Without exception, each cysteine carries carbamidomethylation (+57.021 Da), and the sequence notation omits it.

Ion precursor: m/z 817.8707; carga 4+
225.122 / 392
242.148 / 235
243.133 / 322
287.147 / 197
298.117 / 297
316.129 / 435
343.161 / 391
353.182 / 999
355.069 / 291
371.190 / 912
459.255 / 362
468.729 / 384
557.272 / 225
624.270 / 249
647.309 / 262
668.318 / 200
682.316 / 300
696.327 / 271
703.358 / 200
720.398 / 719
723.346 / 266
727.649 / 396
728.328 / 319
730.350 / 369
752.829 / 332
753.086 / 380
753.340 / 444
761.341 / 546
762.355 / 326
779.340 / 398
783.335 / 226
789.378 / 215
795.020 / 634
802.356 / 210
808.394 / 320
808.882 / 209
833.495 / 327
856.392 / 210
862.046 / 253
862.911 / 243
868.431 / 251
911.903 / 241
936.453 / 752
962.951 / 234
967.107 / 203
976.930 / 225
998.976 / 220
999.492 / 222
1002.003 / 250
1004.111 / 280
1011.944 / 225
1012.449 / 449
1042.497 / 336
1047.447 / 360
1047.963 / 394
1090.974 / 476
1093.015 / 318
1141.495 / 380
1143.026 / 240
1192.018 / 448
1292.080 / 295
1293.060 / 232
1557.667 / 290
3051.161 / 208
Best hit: EIQWESLTTSAAEGAHPS[Phospho]PLM[Oxidation]PHENPASGK - high
PTMs: phosphorylation on S18 and oxidation on M21
Chemical formula: C137H211N38O51PS
Protein match: G-protein coupled receptor 143 (GPR143, P51810)
Protein positions: 326-355
Measured neutral mass: 3267.454 Da
Fragment matches: 459.26 = y5 | 287.15 = y6++ | 936.45 = y9 | 468.73 = y9++ | 647.31 = y12++ | 1557.67 = y14 | 779.34 = y14++ | 911.90 = y17++ | 1011.94 = y19++ | 1047.45 = y20++ | 1090.97 = y21++ | 727.65 = y21+++ | 1141.50 = y22++ | 761.34 = y22+++ | 1192.02 = y23++ | 795.02 = y23+++ | 1292.08 = y25++ | 243.13 = b2 | 371.19 = b3 | 557.27 = b4 | 856.39 = b16++ | 343.16 = y7-NH3++ | 730.35 = y14-H3PO4++ | 862.91 = y17-H3PO4++ | 962.95 = y19-H3PO4++ | 1143.03 = y23-H3PO4++ | 225.12 = b2-H2O | 353.18 = b3-H2O | 868.43 = b7-H2O | 242.15 = internal-IQ | 298.12 = internal-WE-H2O | 316.13 = internal-WE | 1012.45 = y19++ iso1 | 1047.96 = y20++ iso1

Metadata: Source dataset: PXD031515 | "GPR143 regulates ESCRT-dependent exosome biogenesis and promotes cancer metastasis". Sample organism: Homo sapiens. For these measurements the instrument was Q Exactive.